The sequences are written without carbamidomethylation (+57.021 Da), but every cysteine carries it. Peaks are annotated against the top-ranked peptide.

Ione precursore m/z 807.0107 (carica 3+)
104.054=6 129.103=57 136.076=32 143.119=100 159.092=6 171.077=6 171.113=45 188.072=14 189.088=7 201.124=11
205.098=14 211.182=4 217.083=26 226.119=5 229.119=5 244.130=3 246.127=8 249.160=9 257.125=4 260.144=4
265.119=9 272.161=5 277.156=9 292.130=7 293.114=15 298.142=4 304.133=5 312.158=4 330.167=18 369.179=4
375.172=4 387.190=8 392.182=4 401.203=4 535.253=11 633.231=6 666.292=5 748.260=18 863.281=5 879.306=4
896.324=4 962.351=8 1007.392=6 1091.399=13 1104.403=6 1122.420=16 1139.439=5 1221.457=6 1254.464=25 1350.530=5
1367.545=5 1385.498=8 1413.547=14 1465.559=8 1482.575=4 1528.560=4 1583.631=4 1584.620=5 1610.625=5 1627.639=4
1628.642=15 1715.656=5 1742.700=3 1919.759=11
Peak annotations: 205.098 (y1 +W), 292.130 (y2 +S), 535.253 (y4 +KD), 666.292 (y5 +M), 1413.547 (y11), 1528.560 (y12 +D), 1627.639 (y13 +V), 1919.759 (y15 +YE), 171.113 (b2 +AV), 272.161 (b3 +T), 387.190 (b4 +D), 1610.625 (y13-NH3), 369.179 (b4-H2O), 143.119 (a2), 189.088 (internal-TD-CO), 201.124 (internal-VT), 217.083 (internal-TD), 229.119 (internal-DL), 244.130 (internal-KD), 249.160 (internal-LY-CO), 260.144 (internal-MK), 265.119 (internal-YE-CO), 277.156 (internal-LY), 293.114 (internal-YE), 312.158 (internal-TDL-H2O), 330.167 (internal-TDL), 375.172 (internal-DMK), 392.182 (internal-DLY), 104.054 (immonium M), 136.076 (immonium Y), 159.092 (immonium W)
What it could be:
#1 AVTDLYEVDMRDDDDMKDSW (confidence 99%)
Precursor error: +4.6 ppm | Explained intensity: 58% | Bond coverage: 11 of 19 | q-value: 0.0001 | Observed mass: 2418.010 Da | Residues whose order the peaks leave open: A1-V2, Y6-E7, M10-D15, K17-D18

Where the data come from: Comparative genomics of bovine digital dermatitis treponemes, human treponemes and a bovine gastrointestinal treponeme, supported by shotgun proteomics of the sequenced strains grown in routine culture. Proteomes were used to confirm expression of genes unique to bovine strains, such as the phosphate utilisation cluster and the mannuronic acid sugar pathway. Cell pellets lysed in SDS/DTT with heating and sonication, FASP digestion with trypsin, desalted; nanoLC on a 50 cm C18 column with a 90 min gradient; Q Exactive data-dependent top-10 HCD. Sample conditions: organism: Treponema sp. T19; material: cell pellet. Enzymatic digestion was performed using trypsin. Spectrometer: Q Exactive.